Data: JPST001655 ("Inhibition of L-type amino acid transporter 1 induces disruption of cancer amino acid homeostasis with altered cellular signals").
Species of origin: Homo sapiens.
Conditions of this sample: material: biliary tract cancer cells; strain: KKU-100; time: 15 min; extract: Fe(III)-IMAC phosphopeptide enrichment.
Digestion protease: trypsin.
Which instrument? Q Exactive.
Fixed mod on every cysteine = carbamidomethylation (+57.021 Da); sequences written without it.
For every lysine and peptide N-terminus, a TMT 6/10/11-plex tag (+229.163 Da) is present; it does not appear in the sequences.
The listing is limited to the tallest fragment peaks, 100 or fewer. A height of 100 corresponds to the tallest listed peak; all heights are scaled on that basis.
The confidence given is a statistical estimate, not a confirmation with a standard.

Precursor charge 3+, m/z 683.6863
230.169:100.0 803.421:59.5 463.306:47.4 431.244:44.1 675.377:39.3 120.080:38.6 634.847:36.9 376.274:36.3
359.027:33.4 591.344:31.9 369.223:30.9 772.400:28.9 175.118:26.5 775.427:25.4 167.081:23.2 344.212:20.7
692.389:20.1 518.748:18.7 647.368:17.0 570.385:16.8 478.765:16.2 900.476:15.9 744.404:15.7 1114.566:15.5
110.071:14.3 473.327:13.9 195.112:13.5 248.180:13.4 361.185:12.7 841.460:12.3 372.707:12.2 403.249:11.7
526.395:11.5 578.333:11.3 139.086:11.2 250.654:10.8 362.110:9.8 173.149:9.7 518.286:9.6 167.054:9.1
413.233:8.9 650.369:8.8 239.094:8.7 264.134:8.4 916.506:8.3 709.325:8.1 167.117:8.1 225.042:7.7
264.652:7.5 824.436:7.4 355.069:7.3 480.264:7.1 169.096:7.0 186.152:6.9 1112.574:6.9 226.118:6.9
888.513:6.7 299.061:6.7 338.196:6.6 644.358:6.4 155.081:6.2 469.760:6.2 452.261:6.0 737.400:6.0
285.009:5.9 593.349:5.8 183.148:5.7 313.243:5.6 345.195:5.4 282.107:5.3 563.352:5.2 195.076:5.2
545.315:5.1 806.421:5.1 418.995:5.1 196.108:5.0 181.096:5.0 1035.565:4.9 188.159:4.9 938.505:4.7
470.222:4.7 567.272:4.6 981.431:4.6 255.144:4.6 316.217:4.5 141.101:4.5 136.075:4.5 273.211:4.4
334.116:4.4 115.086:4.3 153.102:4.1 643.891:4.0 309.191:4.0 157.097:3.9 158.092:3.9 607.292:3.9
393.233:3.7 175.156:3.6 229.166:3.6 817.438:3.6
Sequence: NSPFQIPPPS[Phospho]PDSK, very strong, 99%
Mods: phosphorylation on S10
Chemical formula: C84[13C]8H144N19[15N]2O29P
Calculated monoisotopic mass: 2048.0386 Da
Error: -0.7 ppm
Intensity explained: 41%
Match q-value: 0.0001
Protein match: Liprin-beta-1 (PPFIBP1, Q86W92)
Precursor neutral mass: 2048.037 Da
Order taken from the database: P3-Q5, P9-S10
Marked peaks: 376.27 is y1 | 463.31 is y2 | 578.33 is y3 | 338.20 is y4^2 | 470.22 is y6^2 | 518.75 is y7^2 | 567.27 is y8^2 | 344.21 is b1 | 431.24 is b2 | 803.42 is b5 | 916.51 is b6 | 744.40 is y5-98 | 372.71 is y5-98^2 | 841.46 is y6-98 | 938.51 is y7-98 | 469.76 is y7-98^2 | 1035.57 is y8-98 | 518.29 is y8-98^2 | 413.23 is b2-18 | 316.22 is a1 | 403.25 is a2 | 775.43 is a5 | 888.51 is a6 | 362.11 is PPS[Phospho] internal | 120.08 is imm F | 230.17 is intact tag